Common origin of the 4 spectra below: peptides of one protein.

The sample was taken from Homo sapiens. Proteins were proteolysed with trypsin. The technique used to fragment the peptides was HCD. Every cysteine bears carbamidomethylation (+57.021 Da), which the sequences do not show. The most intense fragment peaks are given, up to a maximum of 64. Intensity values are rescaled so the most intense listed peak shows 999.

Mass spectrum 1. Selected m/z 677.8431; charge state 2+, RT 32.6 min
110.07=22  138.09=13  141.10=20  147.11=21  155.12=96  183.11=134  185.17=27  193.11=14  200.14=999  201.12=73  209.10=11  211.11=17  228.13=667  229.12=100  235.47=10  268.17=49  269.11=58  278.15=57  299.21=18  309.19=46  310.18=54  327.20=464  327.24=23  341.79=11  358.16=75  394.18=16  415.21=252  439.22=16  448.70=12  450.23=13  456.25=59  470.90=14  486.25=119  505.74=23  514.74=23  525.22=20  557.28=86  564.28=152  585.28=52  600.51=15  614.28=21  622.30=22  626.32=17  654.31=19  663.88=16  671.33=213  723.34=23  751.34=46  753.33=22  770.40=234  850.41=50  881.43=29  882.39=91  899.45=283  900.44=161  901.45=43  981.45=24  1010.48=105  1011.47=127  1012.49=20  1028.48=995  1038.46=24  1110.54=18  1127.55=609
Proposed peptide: NLVEEVNAAHMK
How sure: 99%
What each peak is: 200.14 (a2), 1028.48 (y9), 228.13 (b2), 1127.55 (y10), 327.20 (b3), 899.45 (y8), 415.21 (y3), 770.40 (y7), 671.33 (y6), 564.28 (y10^2+), 486.25 (y4), 1010.48 (y9-H2O), 229.12 (int(VE)), 557.28 (y5), 358.16 (int(VEE)), 201.12 (int(VE-CO)), 456.25 (b4), 269.11 (int(HM)), 278.15 (y2), 310.18 (b3-NH3), 585.28 (b5), 309.19 (b3-H2O), 881.43 (y8-H2O), 505.74 (y9-H2O^2+), 514.74 (y9^2+), 110.07 (immonium H), 147.11 (y1), 654.31 (y6-NH3), 299.21 (a3), 211.11 (b2-NH3), 439.22 (b4-NH3), 394.18 (int(NAAH)), 450.23 (y8^2+), 209.10 (int(AH))

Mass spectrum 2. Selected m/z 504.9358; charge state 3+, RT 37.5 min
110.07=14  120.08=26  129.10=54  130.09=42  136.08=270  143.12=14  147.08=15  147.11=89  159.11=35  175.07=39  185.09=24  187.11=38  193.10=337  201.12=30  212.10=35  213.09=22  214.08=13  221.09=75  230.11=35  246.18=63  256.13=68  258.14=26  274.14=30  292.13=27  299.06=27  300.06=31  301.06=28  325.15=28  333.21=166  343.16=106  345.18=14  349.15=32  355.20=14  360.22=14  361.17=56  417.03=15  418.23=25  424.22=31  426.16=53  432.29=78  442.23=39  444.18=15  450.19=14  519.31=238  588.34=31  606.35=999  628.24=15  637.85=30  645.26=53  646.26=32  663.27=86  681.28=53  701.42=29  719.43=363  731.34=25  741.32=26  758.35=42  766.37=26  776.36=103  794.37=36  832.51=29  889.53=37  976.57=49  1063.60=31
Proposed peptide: GYQTSSGLISSVSVK
How sure: 99%
What each peak is: 606.35 (y6), 719.43 (y7), 193.10 (a2), 136.08 (immonium Y), 519.31 (y5), 333.21 (y3), 776.36 (b8-H2O), 147.11 (y1), 663.27 (b7-H2O), 432.29 (y4), 221.09 (b2), 256.13 (int(SSV-H2O)), 246.18 (y2), 361.17 (int(SSVS)), 129.10 (y1-H2O), 681.28 (b7), 976.57 (y10), 130.09 (y1-NH3), 175.07 (int(SS)), 187.11 (int(SV)), 889.53 (y9), 794.37 (b8), 159.11 (int(SV-CO)), 230.11 (int(QT)), 212.10 (int(QT-H2O)), 349.15 (b3), 588.34 (y6-H2O), 1063.60 (y11), 201.12 (int(IS)), 637.85 (y13-H2O^2+), 274.14 (int(SSV)), 832.51 (y8), 701.42 (y7-H2O), 292.13 (int(YQ)), 766.37 (a8), 258.14 (int(SGL)), 147.08 (int(SS-CO)), 360.22 (y7^2+), 345.18 (int(SSGL)), 450.19 (b4)

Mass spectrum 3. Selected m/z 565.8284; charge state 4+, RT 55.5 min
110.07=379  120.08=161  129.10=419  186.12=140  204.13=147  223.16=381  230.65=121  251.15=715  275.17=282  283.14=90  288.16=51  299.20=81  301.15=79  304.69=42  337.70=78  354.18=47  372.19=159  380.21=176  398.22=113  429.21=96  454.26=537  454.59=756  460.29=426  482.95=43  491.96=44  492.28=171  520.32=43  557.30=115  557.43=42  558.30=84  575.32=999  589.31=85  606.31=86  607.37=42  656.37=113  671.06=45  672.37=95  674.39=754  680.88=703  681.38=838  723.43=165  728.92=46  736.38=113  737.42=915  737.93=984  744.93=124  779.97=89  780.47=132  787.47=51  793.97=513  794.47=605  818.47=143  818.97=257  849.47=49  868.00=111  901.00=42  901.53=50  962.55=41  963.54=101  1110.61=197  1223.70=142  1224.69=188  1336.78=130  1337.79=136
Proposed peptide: HLFKVFGIRFDILVDGKAGK
How sure: 99%
What each peak is: 575.32 (y6), 737.93 (b12^2+ isotope), 737.42 (b12^2+), 681.38 (b11^2+ isotope), 454.59 (b11^3+ isotope), 674.39 (y7), 251.15 (b2), 680.88 (b11^2+), 794.47 (b13^2+ isotope), 454.26 (b11^3+), 793.97 (b13^2+), 460.29 (y5), 129.10 (y1-H2O), 223.16 (a2), 110.07 (immonium H), 275.17 (y3), 818.97 (y15^2+ isotope), 380.21 (b3-H2O), 120.08 (immonium F), 372.19 (int(DGKA)), 204.13 (y2), 818.47 (y15^2+), 186.12 (y2-H2O), 744.93 (y14^2+), 230.65 (y5^2+), 557.30 (y6-H2O), 398.22 (b3), 656.37 (y7-H2O), 868.00 (y16^2+), 672.37 (b11-NH3^2+), 301.15 (int(DGK)), 337.70 (y7^2+), 288.16 (y6^2+), 787.47 (y8), 728.92 (b12-NH3^2+), 491.96 (b12^3+), 607.37 (b5-H2O)

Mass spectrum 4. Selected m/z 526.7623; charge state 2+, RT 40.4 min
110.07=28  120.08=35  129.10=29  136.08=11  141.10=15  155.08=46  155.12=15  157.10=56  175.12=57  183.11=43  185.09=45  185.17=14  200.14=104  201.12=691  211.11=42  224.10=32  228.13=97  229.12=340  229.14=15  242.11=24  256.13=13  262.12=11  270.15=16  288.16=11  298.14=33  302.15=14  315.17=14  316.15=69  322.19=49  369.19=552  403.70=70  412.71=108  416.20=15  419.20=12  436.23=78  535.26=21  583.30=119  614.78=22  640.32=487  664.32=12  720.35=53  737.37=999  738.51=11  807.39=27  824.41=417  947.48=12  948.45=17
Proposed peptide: N[+0.9840]LSPGFNFR
How sure: 99%
What each peak is: 737.37 (y6), 201.12 (a2), 369.19 (y6^2+), 640.32 (y5), 824.41 (y7), 229.12 (b2), 583.30 (y4), 412.71 (y7^2+), 436.23 (y3), 403.70 (y7-H2O^2+), 316.15 (b3), 175.12 (y1), 157.10 (int(SP-CO)), 720.35 (y6-NH3), 322.19 (y2), 155.08 (int(PG)), 185.09 (int(SP)), 211.11 (b2-H2O), 120.08 (immonium F), 298.14 (b3-H2O), 224.10 (int(SPG-H2O)), 242.11 (int(SPG)), 416.20 (int(PGFN)), 302.15 (int(PGF)), 419.20 (y3-NH3), 262.12 (int(FN)), 288.16 (a3)

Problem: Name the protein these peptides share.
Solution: P2X purinoceptor 1 (P2RX1, P51575).

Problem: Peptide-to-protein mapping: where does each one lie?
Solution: GYQTSSGLISSVSVK (54-68), NLVEEVNAAHMK (204-215), NLSPGFNFR (284-292), HLFKVFGIRFDILVDGKAGK (306-325).

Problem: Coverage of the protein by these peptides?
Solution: 56 of 399 residues, which is 14%.